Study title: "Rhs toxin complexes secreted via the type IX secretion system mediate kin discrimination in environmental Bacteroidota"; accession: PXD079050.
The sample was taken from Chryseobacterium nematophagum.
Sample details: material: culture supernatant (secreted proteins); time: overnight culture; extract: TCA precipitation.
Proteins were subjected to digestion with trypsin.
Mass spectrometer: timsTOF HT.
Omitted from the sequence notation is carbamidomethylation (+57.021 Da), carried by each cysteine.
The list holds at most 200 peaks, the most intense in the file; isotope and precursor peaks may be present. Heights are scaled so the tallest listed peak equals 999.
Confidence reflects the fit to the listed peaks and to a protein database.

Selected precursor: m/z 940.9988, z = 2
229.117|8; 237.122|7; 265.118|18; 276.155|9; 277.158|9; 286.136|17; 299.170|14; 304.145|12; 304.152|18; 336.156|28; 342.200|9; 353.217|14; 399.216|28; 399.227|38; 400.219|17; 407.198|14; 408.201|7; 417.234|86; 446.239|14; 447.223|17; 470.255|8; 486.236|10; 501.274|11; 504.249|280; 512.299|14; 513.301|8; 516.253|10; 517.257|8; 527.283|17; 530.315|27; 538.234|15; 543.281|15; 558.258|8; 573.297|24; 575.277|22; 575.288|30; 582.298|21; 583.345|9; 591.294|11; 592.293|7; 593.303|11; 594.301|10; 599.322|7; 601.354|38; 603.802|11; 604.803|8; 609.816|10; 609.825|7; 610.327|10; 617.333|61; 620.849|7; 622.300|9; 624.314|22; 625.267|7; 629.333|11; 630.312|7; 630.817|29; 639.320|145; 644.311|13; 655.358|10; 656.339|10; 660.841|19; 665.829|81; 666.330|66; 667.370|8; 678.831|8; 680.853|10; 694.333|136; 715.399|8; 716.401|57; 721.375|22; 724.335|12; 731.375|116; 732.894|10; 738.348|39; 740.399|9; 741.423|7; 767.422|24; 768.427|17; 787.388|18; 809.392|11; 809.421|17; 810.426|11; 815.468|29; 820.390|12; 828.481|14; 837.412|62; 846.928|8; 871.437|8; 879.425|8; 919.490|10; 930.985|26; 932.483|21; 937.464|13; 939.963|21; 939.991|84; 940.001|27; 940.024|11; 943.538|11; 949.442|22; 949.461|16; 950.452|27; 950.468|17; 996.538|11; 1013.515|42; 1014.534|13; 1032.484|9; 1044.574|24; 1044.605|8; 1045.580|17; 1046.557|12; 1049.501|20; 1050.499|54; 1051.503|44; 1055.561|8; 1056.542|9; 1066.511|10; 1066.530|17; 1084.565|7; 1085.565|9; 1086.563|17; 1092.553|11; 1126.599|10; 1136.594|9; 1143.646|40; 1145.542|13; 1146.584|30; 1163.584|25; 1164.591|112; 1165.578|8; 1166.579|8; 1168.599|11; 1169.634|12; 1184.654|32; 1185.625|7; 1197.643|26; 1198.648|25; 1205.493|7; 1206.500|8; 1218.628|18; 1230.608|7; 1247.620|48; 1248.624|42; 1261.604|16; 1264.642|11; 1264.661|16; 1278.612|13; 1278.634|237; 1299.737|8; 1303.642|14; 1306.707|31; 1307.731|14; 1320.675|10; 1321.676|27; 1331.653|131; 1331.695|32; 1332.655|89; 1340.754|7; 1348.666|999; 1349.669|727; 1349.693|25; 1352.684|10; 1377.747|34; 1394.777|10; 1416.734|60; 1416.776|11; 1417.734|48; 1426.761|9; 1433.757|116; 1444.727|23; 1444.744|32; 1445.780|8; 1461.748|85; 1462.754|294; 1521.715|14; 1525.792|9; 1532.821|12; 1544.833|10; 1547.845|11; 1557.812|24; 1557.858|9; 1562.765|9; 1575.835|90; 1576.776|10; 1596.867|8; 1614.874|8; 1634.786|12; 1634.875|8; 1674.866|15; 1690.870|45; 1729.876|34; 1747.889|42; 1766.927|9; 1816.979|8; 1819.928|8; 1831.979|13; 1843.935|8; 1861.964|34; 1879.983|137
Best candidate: LGFEQYVTQVVIPMEK, probability 99%
Modifications: none
Molecular formula: C87H137N19O25S
Monoisotopic mass: 1879.9754 Da
Explained intensity: 16%
Cleavages seen: 11 of 15
Species: Chryseobacterium nematophagum
Residues the ladder does not order: L1-E4, E15-K16
Annotation: 276.155 = y2, 407.198 = y3, 504.249 = y4, 617.333 = y5, 716.401 = y6, 815.468 = y7, 943.538 = y8, 1044.574 = y9, 1143.646 = y10, 1306.707 = y11, 447.223 = b4, 575.288 = b5, 738.348 = b6, 837.412 = b7, 1066.530 = b9, 1165.578 = b10, 1264.661 = b11, 1377.747 = b12, 486.236 = y4-18, 599.322 = y5-18, 1416.734 = y12-18, 846.928 = y14-18(2+), 558.258 = b5-17, 820.390 = b7-17, 1049.501 = b9-17, 1247.620 = b11-17, 809.421 = a7, 932.483 = parent-17(2+), 408.201 = y3 M+1, 810.426 = a7 M+1, 1045.580 = y9 M+1, 1166.579 = b10 M+1, 1248.624 = b11-17 M+1, 1417.734 = y12-18 M+1
Likely also present: TYAAMRPSATLNAIIDGI/2 at m/z 939.49, with 265.118 = b2, 304.152 = y3, 336.156 = b3, 417.234 = y4, 530.315 = y5, 538.234 = b5, 601.354 = y6, 694.333 = b6, 715.399 = y7, 828.481 = y8, 949.461 = b9, 1050.499 = b10, 1163.584 = b11, 1184.654 = y12, 1340.754 = y13, 1348.666 = b13, 1461.748 = b14